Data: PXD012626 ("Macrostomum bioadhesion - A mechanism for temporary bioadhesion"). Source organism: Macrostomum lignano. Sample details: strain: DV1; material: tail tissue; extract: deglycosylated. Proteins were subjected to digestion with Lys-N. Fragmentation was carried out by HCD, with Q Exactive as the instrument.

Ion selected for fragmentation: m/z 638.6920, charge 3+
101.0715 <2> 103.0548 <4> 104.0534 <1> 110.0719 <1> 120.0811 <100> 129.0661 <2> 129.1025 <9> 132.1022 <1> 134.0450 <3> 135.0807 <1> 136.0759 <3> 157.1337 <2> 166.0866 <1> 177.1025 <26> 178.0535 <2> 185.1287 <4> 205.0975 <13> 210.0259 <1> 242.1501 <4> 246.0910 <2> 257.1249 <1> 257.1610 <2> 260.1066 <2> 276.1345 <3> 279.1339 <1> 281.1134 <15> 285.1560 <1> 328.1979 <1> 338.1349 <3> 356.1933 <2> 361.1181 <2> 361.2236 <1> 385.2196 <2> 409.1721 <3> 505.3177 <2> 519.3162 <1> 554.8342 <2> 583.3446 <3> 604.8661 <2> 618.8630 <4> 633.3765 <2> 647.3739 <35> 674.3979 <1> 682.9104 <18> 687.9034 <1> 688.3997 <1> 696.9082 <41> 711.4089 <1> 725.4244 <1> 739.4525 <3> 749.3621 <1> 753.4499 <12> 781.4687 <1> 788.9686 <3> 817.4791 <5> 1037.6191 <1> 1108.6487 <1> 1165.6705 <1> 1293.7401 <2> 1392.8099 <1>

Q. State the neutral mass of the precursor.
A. Result 1913.054 Da; calc: (m/z − 1.00728) × 3.

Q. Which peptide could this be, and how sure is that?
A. KGAGANILRGVAGAGVLAGFD
Confidence in the match: 99%
Competing matches: none close

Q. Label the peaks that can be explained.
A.
m/z 101.0715: int GA-CO
m/z 120.0811: b3-H2O²⁺
m/z 129.0661: int GA
m/z 134.0450: y1
m/z 157.1337: int LA-CO
m/z 177.1025: int GF-CO
m/z 185.1287: int LA
m/z 205.0975: int GF
m/z 242.1501: int LAG
m/z 257.1249: int GAGA
m/z 257.1610: b3
m/z 276.1345: int AGF
m/z 281.1134: y2
m/z 285.1560: int GVAG
m/z 338.1349: y3
m/z 356.1933: int GANI
m/z 385.2196: b5
m/z 409.1721: y4
m/z 519.3162: b11²⁺
m/z 554.8342: b12²⁺
m/z 583.3446: b13²⁺
m/z 618.8630: b14²⁺
m/z 647.3739: b15²⁺
m/z 687.9034: b16-H2O²⁺
m/z 688.3997: b16-NH3²⁺
m/z 696.9082: b16²⁺
m/z 725.4244: b8
m/z 753.4499: b17²⁺
m/z 788.9686: b18²⁺
m/z 817.4791: b19²⁺
m/z 1037.6191: b11
m/z 1165.6705: b13
m/z 1293.7401: b15
m/z 1392.8099: b16